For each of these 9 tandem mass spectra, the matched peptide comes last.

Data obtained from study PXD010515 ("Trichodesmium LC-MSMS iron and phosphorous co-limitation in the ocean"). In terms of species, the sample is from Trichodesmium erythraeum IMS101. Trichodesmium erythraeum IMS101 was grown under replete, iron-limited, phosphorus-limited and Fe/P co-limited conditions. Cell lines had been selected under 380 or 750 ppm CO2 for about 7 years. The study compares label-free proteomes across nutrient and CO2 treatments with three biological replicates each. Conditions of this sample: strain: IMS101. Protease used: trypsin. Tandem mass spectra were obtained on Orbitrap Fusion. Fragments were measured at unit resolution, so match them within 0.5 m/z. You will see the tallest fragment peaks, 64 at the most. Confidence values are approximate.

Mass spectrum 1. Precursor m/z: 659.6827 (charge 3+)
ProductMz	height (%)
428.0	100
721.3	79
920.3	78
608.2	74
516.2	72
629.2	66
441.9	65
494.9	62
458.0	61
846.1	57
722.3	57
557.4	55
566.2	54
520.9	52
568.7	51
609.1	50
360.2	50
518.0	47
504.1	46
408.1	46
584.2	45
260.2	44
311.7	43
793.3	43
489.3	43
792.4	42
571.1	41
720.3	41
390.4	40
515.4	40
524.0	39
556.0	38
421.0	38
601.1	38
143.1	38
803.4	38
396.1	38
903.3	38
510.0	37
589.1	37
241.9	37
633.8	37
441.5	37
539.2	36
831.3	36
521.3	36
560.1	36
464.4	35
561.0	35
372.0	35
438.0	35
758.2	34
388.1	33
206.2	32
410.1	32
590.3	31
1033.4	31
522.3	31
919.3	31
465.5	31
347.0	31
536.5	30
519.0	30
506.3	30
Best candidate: WEEAIDSLLQAISLNFK (prob. 99%)
Modifications: none
Explained peaks:
408.1 y3
516.2 b4
608.2 y5
629.2 b5
721.3 y6
792.4 y7
831.3 b7
920.3 y8
1033.4 y9

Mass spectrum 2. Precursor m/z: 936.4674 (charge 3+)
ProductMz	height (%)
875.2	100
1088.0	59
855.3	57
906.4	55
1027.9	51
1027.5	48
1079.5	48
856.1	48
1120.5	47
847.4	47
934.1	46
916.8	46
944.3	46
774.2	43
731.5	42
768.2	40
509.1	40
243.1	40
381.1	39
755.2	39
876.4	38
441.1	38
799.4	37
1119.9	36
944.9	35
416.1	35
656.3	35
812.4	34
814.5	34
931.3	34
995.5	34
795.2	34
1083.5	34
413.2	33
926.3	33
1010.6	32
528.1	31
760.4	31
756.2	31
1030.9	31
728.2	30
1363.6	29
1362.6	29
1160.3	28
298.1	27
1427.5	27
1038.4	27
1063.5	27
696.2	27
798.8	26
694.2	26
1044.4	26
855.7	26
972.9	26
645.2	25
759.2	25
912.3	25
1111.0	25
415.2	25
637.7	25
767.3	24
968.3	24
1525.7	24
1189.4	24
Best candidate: (pyro)-QTDLENATEIIAVDEVAHRPLM(ox)QSK (prob. 99%)
Modifications: cyclisation to pyroglutamate on the N-terminus and oxidation on M22
Explained peaks:
441.1 b4
509.1 y4
755.2 b7
767.3 b21+++
799.4 y14++
855.3 y15++
875.2 y7
876.4 y7 13C
912.3 y16++
968.3 b9-NH3
1027.5 y18++
1083.5 y9
1111.0 y20-NH3++ or y20-H2O++
1119.9 y20++
1363.6 b13-H2O
1525.7 y13

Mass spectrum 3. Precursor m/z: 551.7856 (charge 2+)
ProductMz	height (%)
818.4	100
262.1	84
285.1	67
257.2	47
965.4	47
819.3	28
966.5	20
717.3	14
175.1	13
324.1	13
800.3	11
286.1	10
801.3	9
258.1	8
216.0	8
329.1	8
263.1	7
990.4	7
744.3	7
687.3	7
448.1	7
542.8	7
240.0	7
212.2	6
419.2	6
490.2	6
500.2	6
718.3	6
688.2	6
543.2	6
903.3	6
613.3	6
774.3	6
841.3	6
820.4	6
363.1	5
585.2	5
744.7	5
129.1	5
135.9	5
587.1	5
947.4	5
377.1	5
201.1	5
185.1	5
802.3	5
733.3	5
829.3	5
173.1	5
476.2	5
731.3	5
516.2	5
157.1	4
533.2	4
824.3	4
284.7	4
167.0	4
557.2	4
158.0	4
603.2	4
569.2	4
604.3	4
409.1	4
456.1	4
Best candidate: HFTNIIDSR (prob. 99%)
Modifications: none
Explained peaks:
157.1 y1-H2O
175.1 y1
257.2 a2
262.1 y2
285.1 b2
377.1 y3
490.2 y4
500.2 b4
542.8 p-H2O++
603.2 y5
613.3 b5
717.3 y6
718.3 y6 13C
800.3 y7-H2O
818.4 y7
819.3 y7 13C
824.3 b7-NH3
947.4 y8-H2O
965.4 y8
966.5 y8 13C

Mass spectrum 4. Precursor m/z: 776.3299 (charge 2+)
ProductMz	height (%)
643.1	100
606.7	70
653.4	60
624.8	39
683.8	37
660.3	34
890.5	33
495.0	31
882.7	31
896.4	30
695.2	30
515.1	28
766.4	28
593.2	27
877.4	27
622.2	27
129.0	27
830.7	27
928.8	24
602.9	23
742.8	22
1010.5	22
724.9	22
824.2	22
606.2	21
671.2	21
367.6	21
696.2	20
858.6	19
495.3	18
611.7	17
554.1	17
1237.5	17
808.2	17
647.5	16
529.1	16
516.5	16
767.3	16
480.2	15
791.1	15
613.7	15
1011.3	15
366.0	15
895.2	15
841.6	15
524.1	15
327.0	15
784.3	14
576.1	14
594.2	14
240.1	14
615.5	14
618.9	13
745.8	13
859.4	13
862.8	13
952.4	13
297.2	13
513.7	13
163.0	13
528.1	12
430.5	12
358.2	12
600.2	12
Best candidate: EQGNLDEATVC(cam)C(cam)R (prob. 90%)
Modifications: carbamidomethylation on C11 and carbamidomethylation on C12
Explained peaks:
240.1 b2-H2O
297.2 b3-H2O
495.0 y3
695.2 y5
766.4 y6
877.4 y7-H2O
895.2 y7
1010.5 y8
1011.3 y8 13C
1237.5 y10

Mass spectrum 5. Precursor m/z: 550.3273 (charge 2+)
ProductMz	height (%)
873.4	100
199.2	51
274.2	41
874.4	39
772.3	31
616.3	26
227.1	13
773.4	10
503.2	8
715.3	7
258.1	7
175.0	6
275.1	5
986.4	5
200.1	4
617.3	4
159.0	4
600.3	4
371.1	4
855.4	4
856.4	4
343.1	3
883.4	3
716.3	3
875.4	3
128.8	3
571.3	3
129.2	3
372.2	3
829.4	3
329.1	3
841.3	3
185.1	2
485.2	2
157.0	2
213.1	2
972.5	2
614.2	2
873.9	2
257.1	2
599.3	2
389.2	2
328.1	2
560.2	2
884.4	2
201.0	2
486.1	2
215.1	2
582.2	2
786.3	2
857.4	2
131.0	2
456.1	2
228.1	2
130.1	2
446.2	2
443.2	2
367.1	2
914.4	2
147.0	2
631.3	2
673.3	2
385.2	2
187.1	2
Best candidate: LITGVINDVR (prob. 99%)
Modifications: none
Explained peaks:
157.0 y1-H2O
175.0 y1
199.2 a2
227.1 b2
257.1 y2-NH3
274.2 y2
328.1 b3
367.1 b4-H2O
371.1 y3-H2O
389.2 y3
485.2 y4-H2O
503.2 y4
599.3 y5-NH3
616.3 y5
617.3 y5 13C
715.3 y6
716.3 y6 13C
772.3 y7
773.4 y7 13C
855.4 y8-H2O
873.4 y8
986.4 y9

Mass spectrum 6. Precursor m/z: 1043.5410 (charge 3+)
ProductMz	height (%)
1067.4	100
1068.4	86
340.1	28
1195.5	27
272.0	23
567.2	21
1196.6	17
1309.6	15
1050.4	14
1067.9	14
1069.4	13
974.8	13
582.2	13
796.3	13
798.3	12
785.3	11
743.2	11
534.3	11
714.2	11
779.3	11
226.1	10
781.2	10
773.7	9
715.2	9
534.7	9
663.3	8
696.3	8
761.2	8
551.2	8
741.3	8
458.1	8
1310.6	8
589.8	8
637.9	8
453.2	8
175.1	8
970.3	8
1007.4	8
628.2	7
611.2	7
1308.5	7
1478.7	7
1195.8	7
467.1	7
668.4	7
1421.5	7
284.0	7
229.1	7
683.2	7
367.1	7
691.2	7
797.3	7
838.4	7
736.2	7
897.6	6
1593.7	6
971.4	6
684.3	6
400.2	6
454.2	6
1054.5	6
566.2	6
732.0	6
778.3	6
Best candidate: LNPQNLETIGLNDLDGLLQPGQAFSAHPR (prob. 99%)
Modifications: none
Explained peaks:
175.1 y1
272.0 y2
453.2 b4
534.3 y10++
567.2 y5 or b5
663.3 b6-NH3
696.3 y6-H2O
714.2 y6
781.2 a7
785.3 y7
970.3 y9
1050.4 y10-NH3
1067.4 y10
1195.5 y11
1308.5 y12
1421.5 y13
1478.7 y14
1593.7 y15

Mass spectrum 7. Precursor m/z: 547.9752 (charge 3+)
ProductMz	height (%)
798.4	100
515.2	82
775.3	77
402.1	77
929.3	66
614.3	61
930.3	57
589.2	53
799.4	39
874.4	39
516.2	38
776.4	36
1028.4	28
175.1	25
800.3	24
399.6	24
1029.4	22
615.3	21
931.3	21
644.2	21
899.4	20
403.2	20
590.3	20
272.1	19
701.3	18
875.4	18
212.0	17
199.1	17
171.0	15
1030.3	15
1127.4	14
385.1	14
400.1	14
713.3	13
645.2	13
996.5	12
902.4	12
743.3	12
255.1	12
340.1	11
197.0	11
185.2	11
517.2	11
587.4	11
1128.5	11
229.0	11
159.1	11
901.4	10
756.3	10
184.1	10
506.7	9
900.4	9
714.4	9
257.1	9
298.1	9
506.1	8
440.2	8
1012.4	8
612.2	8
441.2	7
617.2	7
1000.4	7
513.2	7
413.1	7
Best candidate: MNRLEVGEVVIGAVR (prob. 99%)
Modifications: none
Explained peaks:
175.1 y1
385.1 y4-NH3 or b3-NH3
402.1 y4 or b3
515.2 y5 or b4
614.3 y6
615.3 y6 13C
644.2 b5
713.3 y7
743.3 b6
899.4 y9
900.4 y9 13C
929.3 b8
1000.4 a9
1028.4 b9
1029.4 b9 13C
1127.4 b10 or y11

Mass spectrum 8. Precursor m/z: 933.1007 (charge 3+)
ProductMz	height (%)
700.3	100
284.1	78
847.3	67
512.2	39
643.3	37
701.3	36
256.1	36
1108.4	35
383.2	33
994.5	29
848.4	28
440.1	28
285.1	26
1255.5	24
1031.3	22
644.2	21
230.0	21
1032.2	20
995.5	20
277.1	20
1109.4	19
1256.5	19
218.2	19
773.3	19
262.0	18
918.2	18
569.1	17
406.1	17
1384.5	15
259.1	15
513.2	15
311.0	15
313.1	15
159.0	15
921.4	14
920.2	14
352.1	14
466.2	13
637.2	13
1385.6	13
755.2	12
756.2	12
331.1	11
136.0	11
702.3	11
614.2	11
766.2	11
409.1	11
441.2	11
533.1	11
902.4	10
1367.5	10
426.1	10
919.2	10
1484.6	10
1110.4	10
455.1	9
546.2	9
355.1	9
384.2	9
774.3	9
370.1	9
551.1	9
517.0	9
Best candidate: YM(ox)EEEYGIPWVEFNFFGPSQIAK (prob. 99%)
Modifications: oxidation on M2
Explained peaks:
136.0 immonium Y
159.0 immonium W
218.2 y2
230.0 y4++
311.0 b2
313.1 y3-H2O
331.1 y3
440.1 b3
546.2 y5
551.1 b4-H2O
569.1 b4
643.3 y6
700.3 y7
701.3 y7 13C
847.3 y8
848.4 y8 13C
902.4 b14++
918.2 b7
919.2 b7 13C
994.5 y9
995.5 y9 13C
1031.3 b8
1108.4 y10
1109.4 y10 13C
1255.5 y11
1256.5 y11 13C
1384.5 y12
1385.6 y12 13C

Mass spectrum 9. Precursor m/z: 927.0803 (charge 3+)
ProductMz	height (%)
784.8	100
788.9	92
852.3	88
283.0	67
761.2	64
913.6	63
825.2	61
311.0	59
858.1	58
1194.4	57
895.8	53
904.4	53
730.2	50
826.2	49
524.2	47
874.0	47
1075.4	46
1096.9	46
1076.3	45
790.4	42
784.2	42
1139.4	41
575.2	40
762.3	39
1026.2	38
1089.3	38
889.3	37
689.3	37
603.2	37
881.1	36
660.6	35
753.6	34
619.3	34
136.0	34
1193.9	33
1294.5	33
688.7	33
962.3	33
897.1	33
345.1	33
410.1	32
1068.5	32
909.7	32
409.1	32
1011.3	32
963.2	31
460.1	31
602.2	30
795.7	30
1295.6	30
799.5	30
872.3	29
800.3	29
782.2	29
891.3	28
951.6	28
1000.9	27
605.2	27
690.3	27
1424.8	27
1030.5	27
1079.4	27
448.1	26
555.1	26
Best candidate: IPEHGPVYSVNEGNFWQWDDSM(ox)R (prob. 90%)
Modifications: oxidation on M22
Explained peaks:
136.0 immonium Y
409.1 y3
524.2 y4
730.2 b7
825.2 y6
891.3 y14-H2O++
1075.4 y17++
1079.4 b10
1139.4 y8